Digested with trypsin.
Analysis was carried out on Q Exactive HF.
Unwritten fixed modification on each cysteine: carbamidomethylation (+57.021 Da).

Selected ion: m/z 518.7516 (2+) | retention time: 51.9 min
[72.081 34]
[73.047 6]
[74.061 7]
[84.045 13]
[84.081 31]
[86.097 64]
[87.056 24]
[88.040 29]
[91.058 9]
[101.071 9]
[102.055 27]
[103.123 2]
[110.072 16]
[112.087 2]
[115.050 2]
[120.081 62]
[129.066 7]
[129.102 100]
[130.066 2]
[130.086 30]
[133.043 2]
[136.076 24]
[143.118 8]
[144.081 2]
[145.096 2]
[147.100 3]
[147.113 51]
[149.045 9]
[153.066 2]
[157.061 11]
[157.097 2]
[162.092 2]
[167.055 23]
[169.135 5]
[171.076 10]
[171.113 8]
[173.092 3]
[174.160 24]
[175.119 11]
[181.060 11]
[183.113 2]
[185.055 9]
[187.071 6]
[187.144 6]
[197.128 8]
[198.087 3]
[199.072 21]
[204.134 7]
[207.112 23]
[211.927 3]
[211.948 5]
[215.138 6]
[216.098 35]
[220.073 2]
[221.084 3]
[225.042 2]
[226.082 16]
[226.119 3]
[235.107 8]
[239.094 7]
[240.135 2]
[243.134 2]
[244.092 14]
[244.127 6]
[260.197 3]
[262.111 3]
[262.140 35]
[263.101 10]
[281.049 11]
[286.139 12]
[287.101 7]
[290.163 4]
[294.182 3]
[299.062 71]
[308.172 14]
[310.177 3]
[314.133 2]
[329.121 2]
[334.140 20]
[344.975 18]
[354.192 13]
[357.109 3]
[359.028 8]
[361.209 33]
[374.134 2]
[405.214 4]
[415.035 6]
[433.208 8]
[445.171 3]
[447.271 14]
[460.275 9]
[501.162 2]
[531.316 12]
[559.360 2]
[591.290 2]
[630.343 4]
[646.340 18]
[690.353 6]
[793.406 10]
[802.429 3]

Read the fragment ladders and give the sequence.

Precursor record: m/z 518.7516 | charge 2+ | neutral mass 1035.489 Da.

With water plus a proton (19.018) as the starting point, the y ladder from the C-terminus reads:
y1 147.113: +128.095 = K
y2 262.140: +115.027 = D
y3 361.209: +99.069 = V
y4 460.275: +99.066 = V
y5 531.316: +71.041 = A
y6 646.340: +115.024 = D
y7 793.406: +147.066 = F
The last y ion falls 243.09 short of MH+, which corresponds to maybe D + Q, or E + N, or G + W; order not shown

Putting the steps together: [243.09 Da]FDAVVDK. This is not a full sequence.

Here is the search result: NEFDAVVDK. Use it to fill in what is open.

The gap of 243.09 is NE, calculated 243.086.
Whole peptide: calculated 1035.487 Da, measured 1035.489.

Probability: 0.99
Identified fragments:
147.113  y1
262.140  y2
361.209  y3
460.275  y4
531.316  y5
646.340  y6
793.406  y7
244.092  b2
129.102  y1-H2O
130.086  y1-NH3
244.127  y2-H2O
226.082  b2-H2O
374.134  b3-NH3
87.056  a1
216.098  a2
286.139  int. DAV
334.140  int. FDA
433.208  int. FDAV
72.081  imm(V)
84.045  imm(E-H2O)
84.081  imm(K-NH3)
88.040  imm(D)
102.055  imm(E)
120.081  imm(F)